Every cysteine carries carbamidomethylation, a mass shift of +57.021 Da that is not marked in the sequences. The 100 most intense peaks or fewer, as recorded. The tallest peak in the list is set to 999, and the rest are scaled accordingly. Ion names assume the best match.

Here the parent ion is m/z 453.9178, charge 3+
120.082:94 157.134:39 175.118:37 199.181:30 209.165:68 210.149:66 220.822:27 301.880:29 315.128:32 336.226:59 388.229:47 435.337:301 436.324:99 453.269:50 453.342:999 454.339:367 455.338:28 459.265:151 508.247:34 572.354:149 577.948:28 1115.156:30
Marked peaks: 120.082 immonium F; 175.118 y_1; 315.128 b_3; 388.229 y_3; 459.265 y_4; 572.354 y_5
Possible identities:
  AQDAFAALLANVR [probable, 90%]
PTMs: none; Precursor error: +0.7 ppm; Matched intensity: 18%; Cleavages seen: 5 of 12; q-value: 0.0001; From protein: Uncharacterized protein Rv0738 (Rv0738, P9WKS3); Measured neutral mass: 1358.732 Da; Residues the ladder does not order: A1-D3, A4-L8, N11-V12

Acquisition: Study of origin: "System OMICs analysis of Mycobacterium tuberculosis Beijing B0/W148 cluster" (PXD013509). Biological source: Mycobacterium tuberculosis. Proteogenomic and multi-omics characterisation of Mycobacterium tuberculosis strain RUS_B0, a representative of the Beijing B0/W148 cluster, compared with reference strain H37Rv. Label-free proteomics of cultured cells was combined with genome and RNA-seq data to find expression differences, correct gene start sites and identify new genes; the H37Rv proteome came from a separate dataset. Experimental condition: material: cells; medium: Middlebrook 7H9 with OADC; extract: whole-cell lysate, in-gel trypsin digest. Digestion was done with trypsin. Tandem mass spectra were obtained on Q Exactive.